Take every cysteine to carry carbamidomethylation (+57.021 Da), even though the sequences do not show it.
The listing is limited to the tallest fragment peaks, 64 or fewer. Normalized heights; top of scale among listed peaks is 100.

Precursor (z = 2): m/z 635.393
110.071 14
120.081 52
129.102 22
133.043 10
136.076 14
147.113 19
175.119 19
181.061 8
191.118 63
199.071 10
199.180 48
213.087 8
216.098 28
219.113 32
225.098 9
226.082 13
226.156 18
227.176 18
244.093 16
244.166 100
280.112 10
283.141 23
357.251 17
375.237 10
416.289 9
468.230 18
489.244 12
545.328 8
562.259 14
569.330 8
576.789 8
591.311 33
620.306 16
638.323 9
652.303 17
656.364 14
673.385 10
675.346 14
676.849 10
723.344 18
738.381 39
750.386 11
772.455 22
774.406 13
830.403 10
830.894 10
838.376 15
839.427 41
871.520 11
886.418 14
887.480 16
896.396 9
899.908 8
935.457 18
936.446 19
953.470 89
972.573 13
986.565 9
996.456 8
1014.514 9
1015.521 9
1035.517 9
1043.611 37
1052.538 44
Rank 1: LIATVVQEGVLK
Conf.: confident
PTMs: none | Calculated monoisotopic mass: 1268.7704 Da | Explained intensity: 18% | Bonds covered: 8 of 11 | From protein: Probable acyl-CoA thioesterase II TesB1 (tesB1, O06135) | Precursor neutral mass: 1268.771 Da | Stretches of unproven order: G9-L11
Fragment annotation: 199.180: a_2 | 1043.611: y_10 | 772.455: y_7 | 129.102: y_1-H2O | 147.113: y_1 | 227.176: b_2 | 656.364: y_6-NH3 | 972.573: y_9 | 871.520: y_8 | 673.385: y_6 | 416.289: y_4 | 545.328: y_5
Likely also present: AFVNTFSESLR (2+), giving 175.119: y_1 | 219.113: b_2 | 375.237: y_3 | 591.311: y_5 | 738.381: y_6 | 839.427: y_7 | 953.470: y_8 | 1052.538: y_9

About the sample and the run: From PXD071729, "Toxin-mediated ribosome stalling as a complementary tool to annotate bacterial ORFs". Species of origin: Mycobacterium tuberculosis H37Rv. Digest: trypsin. Source instrument: Orbitrap Eclipse.